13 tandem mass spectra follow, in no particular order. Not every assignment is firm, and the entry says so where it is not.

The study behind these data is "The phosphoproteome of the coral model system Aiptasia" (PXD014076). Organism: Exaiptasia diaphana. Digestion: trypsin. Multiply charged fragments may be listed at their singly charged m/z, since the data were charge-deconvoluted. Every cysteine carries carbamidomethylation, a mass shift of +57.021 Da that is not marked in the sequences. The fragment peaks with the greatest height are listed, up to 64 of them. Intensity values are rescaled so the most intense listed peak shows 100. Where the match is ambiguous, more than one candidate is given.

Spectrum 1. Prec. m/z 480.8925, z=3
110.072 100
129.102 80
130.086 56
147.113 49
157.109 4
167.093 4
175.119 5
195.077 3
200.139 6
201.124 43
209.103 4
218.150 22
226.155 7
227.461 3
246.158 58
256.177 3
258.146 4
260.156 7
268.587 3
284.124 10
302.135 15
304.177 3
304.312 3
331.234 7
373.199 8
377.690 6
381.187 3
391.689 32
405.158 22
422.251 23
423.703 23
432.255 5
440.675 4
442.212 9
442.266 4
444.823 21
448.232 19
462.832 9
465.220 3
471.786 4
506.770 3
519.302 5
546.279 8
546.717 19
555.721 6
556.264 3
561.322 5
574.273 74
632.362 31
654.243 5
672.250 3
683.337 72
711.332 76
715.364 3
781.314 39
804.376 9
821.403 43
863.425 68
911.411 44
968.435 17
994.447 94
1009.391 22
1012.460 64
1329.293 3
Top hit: RFSGS[+79.9663]GHAETLAK
Posterior probability: 85%
Also possible: RFS[+79.9663]GSGHAETLAK (confidence 15%)
Localization is not certain.
Chemical formula: C58H94N19O22P; Error: -0.1 ppm; Cleavages seen: 9 of 12
Assignments for the first candidate:
immonium H	110.072
y1-H2O	129.102
y1-NH3	130.086
y1	147.113
y2-H2O	200.139
y2-NH3	201.124
internal HA	209.103
y2	218.150
internal AET-H2O	284.124
internal AET	302.135
b2	304.177
y3	331.234
b3-H2O	373.199
b8-H3PO4²⁺	391.689
b7²⁺	405.158
b8²⁺	440.675
b4	448.232
b10-H2O²⁺	546.717
b10²⁺	555.721
y5	561.322
b6-H3PO4	574.273
y6	632.362
b6-H2O	654.243
b6	672.250
b7-H3PO4	711.332
b9-H3PO4	911.411
b9	1009.391
b10-H3PO4	1012.460

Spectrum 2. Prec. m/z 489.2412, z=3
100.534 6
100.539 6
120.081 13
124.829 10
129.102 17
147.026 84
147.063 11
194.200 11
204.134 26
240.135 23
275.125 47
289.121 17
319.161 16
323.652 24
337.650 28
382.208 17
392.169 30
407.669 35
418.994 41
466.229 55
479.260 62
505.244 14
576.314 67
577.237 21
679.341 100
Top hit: SKS[+79.9663]PPPINVFDGK
Posterior probability: 75%
Also possible: S[+79.9663]KSPPPINVFDGK (confidence 25%)
Localization is not certain.
Protein: non-specific serine/threonine protein kinase (A0A913YMA5)
Assignments for the first candidate:
immonium F	120.081
y1-H2O	129.102
y2	204.134
b5-H3PO4²⁺	240.135
b5²⁺	289.121
y3	319.161
b6²⁺	337.650
b4-H3PO4	382.208
y4	466.229
b5-H3PO4	479.260
b6-H3PO4	576.314
b5	577.237
y6	679.341

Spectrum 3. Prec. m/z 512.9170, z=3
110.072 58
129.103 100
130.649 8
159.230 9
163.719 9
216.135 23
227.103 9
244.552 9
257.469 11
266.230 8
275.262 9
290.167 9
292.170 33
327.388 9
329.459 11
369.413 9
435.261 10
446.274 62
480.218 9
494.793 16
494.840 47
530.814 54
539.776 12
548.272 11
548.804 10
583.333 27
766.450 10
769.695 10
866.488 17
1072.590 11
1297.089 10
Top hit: KSKS[+79.9663]CPSVHGTLR
Posterior probability: 85%
Also possible: none found
Chemical formula: C60H106N21O22PS; Error: +0.8 ppm; Cleavages seen: 4 of 12; Protein: START domain-containing protein (A0A913YAM3)
Assignments:
immonium H	110.072
b2	216.135
y5²⁺	292.170
y4	446.274
y10-H3PO4²⁺	548.272
y5	583.333
y8	866.488

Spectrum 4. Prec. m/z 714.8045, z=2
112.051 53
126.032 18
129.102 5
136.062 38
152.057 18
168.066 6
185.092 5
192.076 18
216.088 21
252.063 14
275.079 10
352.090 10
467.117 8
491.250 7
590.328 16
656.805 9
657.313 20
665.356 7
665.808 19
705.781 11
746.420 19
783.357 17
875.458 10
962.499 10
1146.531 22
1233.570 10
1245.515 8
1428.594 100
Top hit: PSS[+79.9663]DSEGVVQTSR
Posterior probability: 95%
Also possible: none found
Chemical formula: C53H90N17O27P; Error: +1.0 ppm; Cleavages seen: 7 of 12; Protein: MI domain-containing protein (A0A913XND8)
Assignments:
b2	185.092
b3	352.090
b4	467.117
y4	491.250
y5	590.328
precursor-H3PO4²⁺	665.808
y7	746.420
y8	875.458
y9	962.499
y11-H3PO4	1146.531
y12-H3PO4	1233.570
precursor	1428.594

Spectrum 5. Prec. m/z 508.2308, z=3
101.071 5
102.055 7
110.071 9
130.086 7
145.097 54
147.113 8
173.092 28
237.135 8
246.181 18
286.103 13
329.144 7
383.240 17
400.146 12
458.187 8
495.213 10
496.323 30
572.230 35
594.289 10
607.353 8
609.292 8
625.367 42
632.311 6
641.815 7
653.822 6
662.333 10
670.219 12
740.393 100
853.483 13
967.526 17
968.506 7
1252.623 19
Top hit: TAS[+79.9663]SENLDEIHVK
Posterior probability: 70%
Also possible: TASS[+79.9663]ENLDEIHVK (confidence 25%)
Localization is not certain.
Protein: ABC-type glutathione-S-conjugate transporter (A0A913XES9)
Assignments for the first candidate:
immonium E	102.055
immonium H	110.071
y1-NH3	130.086
a2	145.097
y1	147.113
b2	173.092
internal HV	237.135
y2	246.181
b4-H3PO4	329.144
y3	383.240
b5-H3PO4	458.187
y4	496.323
b6-H3PO4	572.230
y5-H2O	607.353
y5	625.367
y12-H3PO4²⁺	662.333
y6	740.393
y7	853.483
y8	967.526
y11-H3PO4	1252.623

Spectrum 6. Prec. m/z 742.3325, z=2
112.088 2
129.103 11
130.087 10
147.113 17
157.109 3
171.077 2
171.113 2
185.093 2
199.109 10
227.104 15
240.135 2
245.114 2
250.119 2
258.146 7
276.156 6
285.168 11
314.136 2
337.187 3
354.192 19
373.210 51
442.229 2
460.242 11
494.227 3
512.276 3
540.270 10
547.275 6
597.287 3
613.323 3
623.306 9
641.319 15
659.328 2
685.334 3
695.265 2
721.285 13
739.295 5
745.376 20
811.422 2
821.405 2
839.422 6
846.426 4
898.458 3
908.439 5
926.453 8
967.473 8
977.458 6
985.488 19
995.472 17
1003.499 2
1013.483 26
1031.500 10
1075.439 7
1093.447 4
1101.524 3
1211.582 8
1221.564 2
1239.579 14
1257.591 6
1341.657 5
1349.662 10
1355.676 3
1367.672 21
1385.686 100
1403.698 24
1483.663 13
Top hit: RQS[+79.9663]WTPTSSPEK
Posterior probability: 99%
Also possible: none found
Chemical formula: C60H95N18O24P; Error: +0.0 ppm; Cleavages seen: 8 of 11; Protein: PH domain-containing protein (A0A913YL82)
Assignments:
immonium R-NH3	112.088
y1-H2O	129.103
y1-NH3	130.087
y1	147.113
internal TP-CO	171.113
internal SP	185.093
internal TP	199.109
internal PE	227.104
y2-H2O	258.146
y2	276.156
b2	285.168
internal SPE	314.136
b3-H3PO4	354.192
y3	373.210
y4-H2O	442.229
y4	460.242
b4-H3PO4	540.270
y5	547.275
b5-H3PO4	641.319
b5-H2O	721.285
b5	739.295
y7	745.376
b7-H3PO4	839.422
y8	846.426
b8-H3PO4	926.453
b9-H3PO4	1013.483
b9-H2O	1093.447
y10-H3PO4	1101.524
b11-H3PO4	1239.579
precursor	1483.663

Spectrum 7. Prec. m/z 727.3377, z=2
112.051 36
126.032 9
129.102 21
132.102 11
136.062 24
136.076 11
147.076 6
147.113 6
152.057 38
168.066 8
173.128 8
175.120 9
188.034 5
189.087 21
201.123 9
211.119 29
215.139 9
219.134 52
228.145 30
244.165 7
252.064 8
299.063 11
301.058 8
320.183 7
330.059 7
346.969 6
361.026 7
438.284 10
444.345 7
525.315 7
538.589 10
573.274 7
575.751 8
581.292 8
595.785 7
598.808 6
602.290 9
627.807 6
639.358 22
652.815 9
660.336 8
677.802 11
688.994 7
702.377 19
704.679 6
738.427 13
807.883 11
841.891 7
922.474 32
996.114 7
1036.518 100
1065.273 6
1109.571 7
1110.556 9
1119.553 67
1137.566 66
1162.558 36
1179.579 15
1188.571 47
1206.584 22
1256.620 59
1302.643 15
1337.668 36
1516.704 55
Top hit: ARPLSNVS[+79.9663]DNTSL
Posterior probability: 99%
Also possible: none found
Chemical formula: C56H97N18O25P; Error: -0.1 ppm; Cleavages seen: 8 of 12
Assignments:
y1	132.102
y2-H2O	201.123
b2-NH3	211.119
y2	219.134
b2	228.145
y3	320.183
b4	438.284
b5	525.315
b6	639.358
b7	738.427
b9-H3PO4	922.474
b10-H3PO4	1036.518
b11-H3PO4	1137.566

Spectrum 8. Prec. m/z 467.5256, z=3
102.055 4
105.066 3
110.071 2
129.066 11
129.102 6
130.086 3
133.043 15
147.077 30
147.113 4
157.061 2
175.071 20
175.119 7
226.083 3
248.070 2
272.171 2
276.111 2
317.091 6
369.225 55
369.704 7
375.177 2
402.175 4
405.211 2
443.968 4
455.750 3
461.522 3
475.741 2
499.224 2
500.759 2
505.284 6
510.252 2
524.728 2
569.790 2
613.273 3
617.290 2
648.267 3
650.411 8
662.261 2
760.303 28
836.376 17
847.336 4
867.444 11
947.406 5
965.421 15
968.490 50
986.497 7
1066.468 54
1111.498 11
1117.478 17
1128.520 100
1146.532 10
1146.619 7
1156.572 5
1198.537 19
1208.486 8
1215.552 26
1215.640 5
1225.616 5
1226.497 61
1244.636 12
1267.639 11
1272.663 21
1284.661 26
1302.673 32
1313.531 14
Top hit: SSCTESRGS[+79.9663]PPR
Posterior probability: 98%
Also possible: none found
Chemical formula: C50H86N19O24PS; Error: -0.1 ppm; Cleavages seen: 9 of 11; Protein: Uncharacterized protein (A0A913XY91)
Assignments:
immonium E	102.055
immonium C(cam)	133.043
a2	147.077
b2-H2O	157.061
b2	175.071
y1	175.119
internal SC	248.070
y2	272.171
b3-H2O	317.091
y3	369.225
y7-H3PO4²⁺	369.704
y6²⁺	375.177
precursor-H2O³⁺	461.522
y9-H2O²⁺	524.728
y11-H2O²⁺	648.267
y7	836.376
b8-H2O	847.336
y8-H3PO4	867.444
y8-H2O	947.406
y8	965.421
y9-H3PO4	968.490
y9	1066.468
y10-H3PO4	1128.520
y10-H2O	1208.486
y11-H3PO4	1215.552
y10	1226.497
y11	1313.531

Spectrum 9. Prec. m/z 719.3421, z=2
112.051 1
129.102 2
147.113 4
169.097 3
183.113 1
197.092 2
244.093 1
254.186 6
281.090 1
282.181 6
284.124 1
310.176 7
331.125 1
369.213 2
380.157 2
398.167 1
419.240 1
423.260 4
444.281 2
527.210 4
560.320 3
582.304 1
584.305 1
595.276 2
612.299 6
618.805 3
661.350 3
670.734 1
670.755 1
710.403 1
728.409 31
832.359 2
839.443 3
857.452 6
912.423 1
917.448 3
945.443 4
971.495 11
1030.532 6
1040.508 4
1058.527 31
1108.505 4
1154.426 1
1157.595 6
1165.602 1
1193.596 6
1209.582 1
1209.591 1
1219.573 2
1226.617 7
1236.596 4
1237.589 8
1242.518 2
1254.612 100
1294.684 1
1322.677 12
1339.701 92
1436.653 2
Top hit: IS[+79.9663]VSNEPAHLYK
Posterior probability: 99%
Also possible: none found
Chemical formula: C61H97N16O22P; Error: -0.3 ppm; Cleavages seen: 9 of 11; Protein: HP domain-containing protein (A0A913X6B7)
Assignments:
y1-H2O	129.102
y1	147.113
b2-H3PO4	183.113
b2	281.090
b3-H3PO4	282.181
y2	310.176
internal SNE	331.125
b4-H3PO4	369.213
b3	380.157
internal PAHL	419.240
y3	423.260
y4	560.320
internal PAHLY	582.304
b6-H3PO4	612.299
y6	728.409
y7-H2O	839.443
y7	857.452
b9-H3PO4	917.448
y8	971.495
b10-H3PO4	1030.532
y9-H2O	1040.508
y9	1058.527
y10	1157.595
b11-H3PO4	1193.596
y11-H3PO4	1226.617

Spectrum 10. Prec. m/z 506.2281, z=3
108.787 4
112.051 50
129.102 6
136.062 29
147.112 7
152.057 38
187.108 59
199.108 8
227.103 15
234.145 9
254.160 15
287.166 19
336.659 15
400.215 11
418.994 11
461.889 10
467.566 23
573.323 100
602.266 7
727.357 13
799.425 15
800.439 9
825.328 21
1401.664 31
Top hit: QKS[+79.9663]LT[+79.9663]PEPELSK
Posterior probability: 90%
Also possible: none found
Chemical formula: C59H103N15O27P2; Error: +0.1 ppm; Cleavages seen: 4 of 11; Protein: Chromo domain-containing protein (A0A913YBQ6)
Assignments:
y1-H2O	129.102
y1	147.112
y2	234.145
y5²⁺	287.166
y7²⁺	400.215
y5	573.323
y7	799.425

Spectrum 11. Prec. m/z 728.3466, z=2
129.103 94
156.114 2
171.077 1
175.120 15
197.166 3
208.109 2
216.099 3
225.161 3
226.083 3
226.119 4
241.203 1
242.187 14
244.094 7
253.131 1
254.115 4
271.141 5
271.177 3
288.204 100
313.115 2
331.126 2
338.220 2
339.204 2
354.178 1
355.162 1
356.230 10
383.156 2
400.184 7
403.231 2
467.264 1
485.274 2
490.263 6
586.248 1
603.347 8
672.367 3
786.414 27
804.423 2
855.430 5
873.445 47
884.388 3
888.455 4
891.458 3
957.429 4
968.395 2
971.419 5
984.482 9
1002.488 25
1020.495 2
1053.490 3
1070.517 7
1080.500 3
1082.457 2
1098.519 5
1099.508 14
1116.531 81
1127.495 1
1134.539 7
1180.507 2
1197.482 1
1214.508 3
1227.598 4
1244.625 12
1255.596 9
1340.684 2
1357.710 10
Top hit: LKNESGGS[+79.9663]LSDIR
Posterior probability: 98%
Also possible: none found
Chemical formula: C56H99N18O25P; Error: +1.4 ppm; Cleavages seen: 9 of 12; Protein: ENTH domain-containing protein (A0A913X6F6)
Assignments:
y1	175.120
internal NE-CO	216.099
b2-NH3	225.161
internal NE-H2O	226.083
b2	242.187
internal NE	244.094
y2-NH3	271.177
y2	288.204
internal NES-H2O	313.115
internal NES	331.126
b3-H2O	338.220
b3-NH3	339.204
b3	356.230
y3	403.231
b4-H2O	467.264
b4	485.274
y4	490.263
y5	603.347
y6-H3PO4	672.367
y8-H3PO4	786.414
y9-H3PO4	873.445
y8	884.388
y9	971.419
y10-H3PO4	1002.488
b11-H3PO4	1070.517
y10-H2O	1082.457
y11-H3PO4	1116.531
y11-NH3	1197.482
y11	1214.508
y12-H3PO4	1244.625

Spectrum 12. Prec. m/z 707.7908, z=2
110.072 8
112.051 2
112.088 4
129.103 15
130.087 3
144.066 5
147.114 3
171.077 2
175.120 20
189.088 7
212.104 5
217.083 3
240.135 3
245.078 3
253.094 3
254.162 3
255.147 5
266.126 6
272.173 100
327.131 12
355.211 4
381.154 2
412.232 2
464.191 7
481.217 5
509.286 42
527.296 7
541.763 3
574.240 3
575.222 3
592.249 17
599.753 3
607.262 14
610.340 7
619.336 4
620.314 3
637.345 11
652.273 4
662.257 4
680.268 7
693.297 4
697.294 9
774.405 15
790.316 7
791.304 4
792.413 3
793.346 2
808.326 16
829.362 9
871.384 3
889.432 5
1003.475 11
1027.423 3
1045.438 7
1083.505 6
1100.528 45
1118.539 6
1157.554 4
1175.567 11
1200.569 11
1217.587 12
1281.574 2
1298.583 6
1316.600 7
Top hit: DTPNDHQPGT[+79.9663]PR
Posterior probability: 99%
Also possible: none found
Chemical formula: C54H84N19O24P; Error: -0.3 ppm; Cleavages seen: 5 of 11
Assignments:
immonium H	110.072
immonium R-NH3	112.088
y1	175.120
a2	189.088
internal PN	212.104
b2	217.083
internal DH	253.094
y2-H2O	254.162
y2-NH3	255.147
internal HQ	266.126
y2	272.173
internal PND	327.131
y3-H3PO4	355.211
internal DHQ	381.154
y4-H3PO4	412.232
internal PNDH	464.191
y5-H3PO4	509.286
internal PNDHQ	592.249
y10²⁺	599.753
y5	607.262
y6-H3PO4	637.345
a6	652.273
b6-H2O	662.257
b6	680.268
y7-H3PO4	774.405
b7-H2O	790.316
b7-NH3	791.304
b7	808.326
y8-H3PO4	889.432
y9-H3PO4	1003.475
b10-H3PO4	1045.438
y10-H3PO4	1100.528

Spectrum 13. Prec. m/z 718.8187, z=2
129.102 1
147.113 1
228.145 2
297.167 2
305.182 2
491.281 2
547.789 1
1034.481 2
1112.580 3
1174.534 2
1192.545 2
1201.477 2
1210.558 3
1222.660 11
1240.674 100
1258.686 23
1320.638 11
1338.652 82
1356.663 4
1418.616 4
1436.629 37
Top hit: RAS[+79.9663]S[+79.9663]LRDSVSAK
Posterior probability: 85%
Also possible: none found
Chemical formula: C51H95N19O25P2; Error: +0.5 ppm; Cleavages seen: 4 of 11; Protein: 40S ribosomal protein S6 (A0A913XHB6)
Assignments:
y1-H2O	129.102
y1	147.113
b2	228.145
b3-H3PO4	297.167
y3	305.182
y5	491.281
b9-H3PO4	1034.481
b11-H3PO4	1192.545
b10-H2O	1201.477
precursor	1436.629